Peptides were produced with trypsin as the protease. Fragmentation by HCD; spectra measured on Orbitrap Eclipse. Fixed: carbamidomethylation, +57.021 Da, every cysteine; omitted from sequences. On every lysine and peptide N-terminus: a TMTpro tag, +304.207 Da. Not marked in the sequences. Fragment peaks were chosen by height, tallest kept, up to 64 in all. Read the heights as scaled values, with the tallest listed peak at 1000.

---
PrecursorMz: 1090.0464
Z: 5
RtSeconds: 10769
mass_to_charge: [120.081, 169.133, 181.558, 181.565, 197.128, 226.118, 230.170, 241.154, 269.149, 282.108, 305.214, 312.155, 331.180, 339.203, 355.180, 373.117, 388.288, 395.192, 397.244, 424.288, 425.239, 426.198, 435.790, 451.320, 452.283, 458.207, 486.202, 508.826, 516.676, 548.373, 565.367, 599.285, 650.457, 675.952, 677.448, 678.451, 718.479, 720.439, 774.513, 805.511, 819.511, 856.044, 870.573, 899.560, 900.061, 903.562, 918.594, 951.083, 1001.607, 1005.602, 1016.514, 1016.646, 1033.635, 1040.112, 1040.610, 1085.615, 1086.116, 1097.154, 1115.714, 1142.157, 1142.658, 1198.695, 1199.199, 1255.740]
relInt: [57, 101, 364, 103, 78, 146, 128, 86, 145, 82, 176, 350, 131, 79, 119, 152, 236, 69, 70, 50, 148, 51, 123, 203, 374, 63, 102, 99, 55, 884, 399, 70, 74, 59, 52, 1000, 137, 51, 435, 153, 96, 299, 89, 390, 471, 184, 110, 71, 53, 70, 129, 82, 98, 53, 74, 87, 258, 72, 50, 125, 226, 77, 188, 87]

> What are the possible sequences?
FIIPQIVKYSPDCIIIVVSNPVDILTYVTWKLSGLPK
ID confidence: 0.99

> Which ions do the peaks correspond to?
120.081 imm. F | 169.133 int PV-CO | 197.128 int PV | 226.118 int PQ | 305.214 whole tag | 312.155 int PVD | 339.203 int IPQ | 373.117 int PDC | 424.288 a1 | 425.239 int PVDI | 426.198 int NPVD | 451.320 y1 | 452.283 b1 | 486.202 int PDCI | 548.373 y2 | 565.367 b2 | 599.285 int PDCII | 650.457 a3 | 675.952 y7++ | 678.451 b3 | 718.479 y4 | 720.439 int TWK | 774.513 b8++ | 805.511 y5 | 819.511 y9++ | 856.044 b9++ | 870.573 int PQIVK | 899.560 b10++ | 900.061 b10++ iso1 | 903.562 b5 | 918.594 y6 | 1005.602 b12++ | 1016.646 b6 | 1033.635 int PQIVKY | 1085.615 b13++ | 1115.714 b7 | 1142.157 b14++ | 1142.658 b14++ iso1 | 1198.695 b15++ | 1199.199 b15++ iso1

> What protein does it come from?
L-lactate dehydrogenase B chain (LDHB, P07195), residues 120 to 156.

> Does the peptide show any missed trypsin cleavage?
Missed sites: 2, after K8 and K31.

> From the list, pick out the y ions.
y1, y2, y4, y5, y6, y7 and y9.